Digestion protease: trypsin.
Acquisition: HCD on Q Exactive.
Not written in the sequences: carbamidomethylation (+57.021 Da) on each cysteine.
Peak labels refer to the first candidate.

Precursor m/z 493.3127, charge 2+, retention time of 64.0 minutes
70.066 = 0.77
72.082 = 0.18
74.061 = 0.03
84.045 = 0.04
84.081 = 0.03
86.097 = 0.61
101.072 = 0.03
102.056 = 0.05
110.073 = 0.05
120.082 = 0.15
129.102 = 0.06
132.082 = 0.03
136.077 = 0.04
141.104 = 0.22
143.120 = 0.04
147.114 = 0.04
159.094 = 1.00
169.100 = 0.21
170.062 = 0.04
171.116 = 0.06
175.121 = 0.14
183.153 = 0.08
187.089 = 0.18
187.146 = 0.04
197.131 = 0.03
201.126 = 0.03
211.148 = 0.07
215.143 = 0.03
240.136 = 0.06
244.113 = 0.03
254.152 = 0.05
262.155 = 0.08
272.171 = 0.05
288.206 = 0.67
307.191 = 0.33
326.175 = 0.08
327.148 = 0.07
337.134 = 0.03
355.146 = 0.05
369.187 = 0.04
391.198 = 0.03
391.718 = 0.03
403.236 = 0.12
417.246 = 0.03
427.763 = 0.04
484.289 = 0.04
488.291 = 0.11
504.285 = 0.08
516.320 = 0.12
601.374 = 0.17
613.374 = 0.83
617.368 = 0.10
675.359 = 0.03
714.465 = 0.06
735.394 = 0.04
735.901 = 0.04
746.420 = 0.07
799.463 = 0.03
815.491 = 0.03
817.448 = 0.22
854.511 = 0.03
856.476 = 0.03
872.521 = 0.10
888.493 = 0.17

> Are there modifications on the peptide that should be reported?
None.

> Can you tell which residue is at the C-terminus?
Arginine [R].

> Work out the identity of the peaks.
y1+ = 175.121, y2+ = 288.206, y3+ = 417.246, y4+ = 488.291, y5+ = 601.374, y6+ = 714.465, y7+ = 815.491, y8+ = 872.521, b2+ = 171.116, y8-H2O+ = 854.511, y8-H2O++ = 427.763, b3-H2O+ = 254.152, a2+ = 143.120, immonium T = 74.061, immonium E-H2O = 84.045, immonium L/I = 86.097, immonium E = 102.056

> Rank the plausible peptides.
* IGTLLAELR - 99%

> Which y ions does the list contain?
y1, y2, y3, y4, y5, y6, y7 and y8.

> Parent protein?
E3 ubiquitin-protein ligase HUWE1 (HUWE1, Q7Z6Z7), residues 3638 to 3646.

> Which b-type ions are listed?
b2.

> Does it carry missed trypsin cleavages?
The peptide contains none.